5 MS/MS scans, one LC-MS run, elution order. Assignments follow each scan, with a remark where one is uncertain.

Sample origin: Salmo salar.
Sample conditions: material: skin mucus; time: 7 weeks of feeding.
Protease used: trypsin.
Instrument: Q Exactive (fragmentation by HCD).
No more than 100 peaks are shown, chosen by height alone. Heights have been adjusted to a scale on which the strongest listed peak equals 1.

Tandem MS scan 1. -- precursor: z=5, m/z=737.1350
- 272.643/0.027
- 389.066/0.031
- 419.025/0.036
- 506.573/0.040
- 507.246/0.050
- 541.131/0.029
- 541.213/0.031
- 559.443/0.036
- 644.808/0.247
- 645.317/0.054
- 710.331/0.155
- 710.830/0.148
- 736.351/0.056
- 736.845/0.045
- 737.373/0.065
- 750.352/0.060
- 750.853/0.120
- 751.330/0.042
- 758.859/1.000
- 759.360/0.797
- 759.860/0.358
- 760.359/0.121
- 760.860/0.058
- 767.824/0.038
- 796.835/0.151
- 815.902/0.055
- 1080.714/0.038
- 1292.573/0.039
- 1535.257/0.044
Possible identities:
- FAC(+57.02)GPNEKC(+57.02)QVQDGVQAC(+57.02)IPMSTGTC(+57.02)HVSGARR via the M+3 peak (55%)
- something else (45%)
Assignments: y12²⁺ 644.81, y13²⁺ 710.33, y13²⁺ 13C 710.83, y14-NH3²⁺ 750.35, y14-NH3²⁺ 13C 750.85, y14²⁺ 758.86, y14²⁺ 13C 759.36, y14²⁺ 13C2 759.86, y14²⁺ 13C3 760.36, b13²⁺ 767.82

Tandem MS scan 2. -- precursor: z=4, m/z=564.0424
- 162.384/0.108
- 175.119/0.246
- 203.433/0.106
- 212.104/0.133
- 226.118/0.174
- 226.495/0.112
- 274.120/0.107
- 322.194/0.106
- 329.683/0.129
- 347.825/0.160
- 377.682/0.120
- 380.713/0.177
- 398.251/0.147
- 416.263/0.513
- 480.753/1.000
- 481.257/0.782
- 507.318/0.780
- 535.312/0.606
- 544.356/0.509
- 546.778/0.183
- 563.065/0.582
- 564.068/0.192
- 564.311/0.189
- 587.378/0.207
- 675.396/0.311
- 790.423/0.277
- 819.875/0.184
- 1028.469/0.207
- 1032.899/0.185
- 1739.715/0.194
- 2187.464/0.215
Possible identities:
- RLQHPQAEMIEQDMKQLR via the M+2 peak (99%)
Monoisotopic mass: 2250.1361 Da | Bonds covered: 9 of 17 | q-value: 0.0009
Assignments: y1 175.12, int. PQ 226.12, b6²⁺ 380.71, b3 398.25, y3 416.26, b8²⁺ 480.75, b8²⁺ 13C 481.26, a4 507.32, b4 535.31, y4 544.36, y5 675.40, y6 790.42

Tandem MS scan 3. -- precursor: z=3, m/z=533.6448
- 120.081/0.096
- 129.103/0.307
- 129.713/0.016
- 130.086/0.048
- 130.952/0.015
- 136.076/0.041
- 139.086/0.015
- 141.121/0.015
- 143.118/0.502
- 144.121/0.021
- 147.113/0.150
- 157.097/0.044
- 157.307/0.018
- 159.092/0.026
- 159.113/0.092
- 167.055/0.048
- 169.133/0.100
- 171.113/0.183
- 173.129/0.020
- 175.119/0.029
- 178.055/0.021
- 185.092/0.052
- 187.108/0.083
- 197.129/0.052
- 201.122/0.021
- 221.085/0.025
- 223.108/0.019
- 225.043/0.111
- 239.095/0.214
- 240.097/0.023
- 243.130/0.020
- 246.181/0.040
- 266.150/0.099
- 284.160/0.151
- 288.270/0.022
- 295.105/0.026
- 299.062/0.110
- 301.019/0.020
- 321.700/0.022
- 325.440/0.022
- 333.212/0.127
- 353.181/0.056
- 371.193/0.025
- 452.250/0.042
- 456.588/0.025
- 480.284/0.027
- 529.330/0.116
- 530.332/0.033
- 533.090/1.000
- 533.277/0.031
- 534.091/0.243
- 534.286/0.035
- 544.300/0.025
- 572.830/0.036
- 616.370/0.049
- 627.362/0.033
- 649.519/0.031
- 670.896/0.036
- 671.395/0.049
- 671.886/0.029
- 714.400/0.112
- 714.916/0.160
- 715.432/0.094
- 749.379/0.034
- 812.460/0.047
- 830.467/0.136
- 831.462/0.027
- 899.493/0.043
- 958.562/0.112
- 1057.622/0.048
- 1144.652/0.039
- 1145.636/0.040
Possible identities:
- AVSPVSVKDVSPVSVK via the M+1 peak (99%)
Monoisotopic mass: 1596.9087 Da | Bonds covered: 12 of 15 | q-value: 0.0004 | Protein's organism: Salmo salar
Assignments: y1-H2O 129.10, y1-NH3 130.09, a2 143.12, a2 13C 144.12, y1 147.11, int. SP-CO 157.10, int. VS-CO 159.11, int. PV-CO 169.13, b2 171.11, int. SP 185.09, int. VS 187.11, int. PV 197.13, y2 246.18, int. VSP-H2O 266.15, int. VSP 284.16, y3 333.21, int. SPVS 371.19, y5 529.33, y5 13C 530.33, y11²⁺ 572.83, y6 616.37, y13²⁺ 670.90, y13²⁺ 13C 671.40, y14²⁺ 714.40, y7 715.43, y8-H2O 812.46, y8 830.47, y9 958.56, y10 1057.62, y11 1144.65

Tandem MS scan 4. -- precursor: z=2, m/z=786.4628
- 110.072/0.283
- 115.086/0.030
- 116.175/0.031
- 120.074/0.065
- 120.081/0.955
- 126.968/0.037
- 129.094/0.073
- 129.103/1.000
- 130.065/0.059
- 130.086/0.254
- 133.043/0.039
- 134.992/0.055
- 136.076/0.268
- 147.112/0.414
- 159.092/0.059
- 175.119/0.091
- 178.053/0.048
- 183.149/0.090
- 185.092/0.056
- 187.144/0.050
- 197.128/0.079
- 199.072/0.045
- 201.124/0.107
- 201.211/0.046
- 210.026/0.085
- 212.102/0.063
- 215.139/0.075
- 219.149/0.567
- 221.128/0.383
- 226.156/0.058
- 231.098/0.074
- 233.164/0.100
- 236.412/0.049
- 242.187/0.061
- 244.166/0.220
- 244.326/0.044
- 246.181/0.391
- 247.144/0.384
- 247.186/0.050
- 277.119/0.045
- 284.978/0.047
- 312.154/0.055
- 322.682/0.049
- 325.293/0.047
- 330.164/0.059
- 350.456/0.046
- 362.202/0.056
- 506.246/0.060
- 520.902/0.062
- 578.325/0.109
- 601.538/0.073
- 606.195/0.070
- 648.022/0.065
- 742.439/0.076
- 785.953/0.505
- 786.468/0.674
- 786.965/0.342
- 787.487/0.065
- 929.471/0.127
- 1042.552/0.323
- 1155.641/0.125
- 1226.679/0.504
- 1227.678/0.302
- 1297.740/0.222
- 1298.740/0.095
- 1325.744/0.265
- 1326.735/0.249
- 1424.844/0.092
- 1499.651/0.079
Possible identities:
- ETSGGLRDLLLAVVK via the M+1 peak (99%)
Monoisotopic mass: 1569.9090 Da | Bonds covered: 7 of 14 | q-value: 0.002
Assignments: y1-H2O 129.10, y1-NH3 130.09, y1 147.11, b2 231.10, y2 246.18, y2 13C 247.19, b11²⁺ 578.33, b9 929.47, b10 1042.55, b11 1155.64, b12 1226.68, b12 13C 1227.68, b13 1325.74, y14-NH3 1424.84

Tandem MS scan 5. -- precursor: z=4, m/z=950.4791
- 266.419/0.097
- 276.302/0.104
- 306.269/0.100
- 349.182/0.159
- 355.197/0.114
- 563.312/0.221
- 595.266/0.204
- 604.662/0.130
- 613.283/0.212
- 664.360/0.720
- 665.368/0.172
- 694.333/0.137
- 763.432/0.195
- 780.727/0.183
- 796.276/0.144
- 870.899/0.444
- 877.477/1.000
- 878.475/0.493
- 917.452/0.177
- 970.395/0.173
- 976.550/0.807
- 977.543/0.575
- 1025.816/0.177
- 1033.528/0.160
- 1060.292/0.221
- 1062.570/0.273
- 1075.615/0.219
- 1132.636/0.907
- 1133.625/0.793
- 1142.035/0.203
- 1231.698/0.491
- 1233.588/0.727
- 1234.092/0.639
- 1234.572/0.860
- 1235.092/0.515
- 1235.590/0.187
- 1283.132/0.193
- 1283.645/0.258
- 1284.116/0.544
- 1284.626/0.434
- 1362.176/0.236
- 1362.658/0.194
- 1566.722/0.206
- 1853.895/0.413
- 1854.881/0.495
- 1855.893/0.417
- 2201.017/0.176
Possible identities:
- TGEEWLVTMAEREAHIPSVAEEVVGVVNVTTLSSR via the M+3 peak (90%)
Monoisotopic mass: 3794.9149 Da | Bonds covered: 12 of 34 | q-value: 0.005
Assignments: y3 349.18, int. PSVA 355.20, y5 563.31, int. PSVAEE 613.28, y6 664.36, y6 13C 665.37, y7 763.43, b15²⁺ 870.90, y8 877.48, y8 13C 878.48, y9 976.55, y10 1075.62, y11 1132.64, y12 1231.70, b22²⁺ 1233.59, b22²⁺ 13C 1234.09, b23²⁺ 1283.13, b23²⁺ 13C 1283.65, b16 1853.90